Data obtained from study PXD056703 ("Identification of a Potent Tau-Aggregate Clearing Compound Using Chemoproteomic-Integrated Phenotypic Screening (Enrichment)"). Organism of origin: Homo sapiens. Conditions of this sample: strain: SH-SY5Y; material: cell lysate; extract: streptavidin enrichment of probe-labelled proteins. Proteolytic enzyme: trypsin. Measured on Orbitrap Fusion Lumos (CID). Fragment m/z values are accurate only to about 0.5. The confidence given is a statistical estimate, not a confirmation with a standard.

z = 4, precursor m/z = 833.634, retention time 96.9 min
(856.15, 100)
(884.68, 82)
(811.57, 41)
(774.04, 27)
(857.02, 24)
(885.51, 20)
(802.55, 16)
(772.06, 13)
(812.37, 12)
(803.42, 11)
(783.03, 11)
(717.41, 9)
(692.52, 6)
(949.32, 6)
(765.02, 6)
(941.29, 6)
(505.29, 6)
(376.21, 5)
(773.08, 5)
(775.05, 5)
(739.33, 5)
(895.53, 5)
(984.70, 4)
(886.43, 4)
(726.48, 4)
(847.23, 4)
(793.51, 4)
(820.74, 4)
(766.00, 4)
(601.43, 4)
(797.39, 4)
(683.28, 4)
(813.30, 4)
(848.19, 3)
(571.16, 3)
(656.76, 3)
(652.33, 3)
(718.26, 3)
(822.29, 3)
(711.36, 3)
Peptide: NSMHVDMADEAYSIGPAPSQQSYLSM[+15.9949]EK[+229.1629]
Match confidence: fairly high, 90%
Mods: oxidation on M26 and a TMT 6/10/11-plex tag on K28
Matched intensity: 67%
Bond coverage: 8 of 27
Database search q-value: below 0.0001
Order taken from the database: N1-Y12, S13-I14, P16-A17, P18-L24
Peak assignments: 376.21 = y_1; 505.29 = y_2; 652.33 = y_3; 739.33 = y_4; 772.06 = y_11²⁺; 856.15 = y_13²⁺; 884.68 = y_14²⁺; 984.70 = y_16²⁺; 783.03 = b_14²⁺; 811.57 = b_15²⁺; 895.53 = b_17²⁺; 717.41 = b_13-H2O²⁺; 774.04 = b_14-H2O²⁺; 802.55 = b_15-H2O²⁺